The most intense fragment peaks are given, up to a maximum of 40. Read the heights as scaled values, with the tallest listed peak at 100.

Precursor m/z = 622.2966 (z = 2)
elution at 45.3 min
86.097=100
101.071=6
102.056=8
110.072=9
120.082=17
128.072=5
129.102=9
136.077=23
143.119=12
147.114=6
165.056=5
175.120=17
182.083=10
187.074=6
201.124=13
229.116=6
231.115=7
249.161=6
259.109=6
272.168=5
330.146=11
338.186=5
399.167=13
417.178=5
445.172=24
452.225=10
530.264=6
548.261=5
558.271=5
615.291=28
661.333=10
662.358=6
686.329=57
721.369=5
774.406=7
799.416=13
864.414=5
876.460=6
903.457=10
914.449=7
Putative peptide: [-17.0265]-QFADIAYNYR
Conf.: 99%
Not ruled out: n/a
PTMs: cyclisation to pyroglutamate on the N-terminus; Calculated monoisotopic mass: 1242.5669 Da; Precursor error: +9.4 ppm; Matched intensity: 67%; Backbone bonds with an ion: 8 of 9; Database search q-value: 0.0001; From protein: Phenylalanine-4-hydroxylase (PAH, P00439); Taxon: Homo sapiens; Precursor neutral mass: 1242.579 Da; Order not fixed by the main ion series: Q1-F2
What each peak is: y1 +R 175.120 | y2 +Y 338.186 | y3 +N 452.225 | y4 +Y 615.291 | y5 +A 686.329 | y6 +I 799.416 | y7 +D 914.449 | b2 +[-17.0265]-QF 259.109 | b3 +A 330.146 | b4 +D 445.172 | y9-NH3(2+) 558.271 | a2 231.115 | a4 417.178 | internal-AD 187.074 | imm. L/I 86.097 | imm. Q 101.071 | imm. F 120.082 | imm. Y 136.077

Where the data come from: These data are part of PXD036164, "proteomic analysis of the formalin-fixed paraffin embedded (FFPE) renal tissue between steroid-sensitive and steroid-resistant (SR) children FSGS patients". Source organism: Homo sapiens. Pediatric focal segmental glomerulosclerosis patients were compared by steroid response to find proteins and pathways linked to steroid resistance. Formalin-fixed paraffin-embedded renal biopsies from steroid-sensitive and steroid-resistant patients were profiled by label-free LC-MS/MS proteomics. The sample: material: kidney biopsy, formalin-fixed paraffin-embedded; clinical group: focal segmental glomerulosclerosis (children). Digestion of the proteins employed trypsin. The peptide ions were fragmented by HCD; the mass spectrometer was Q Exactive HF.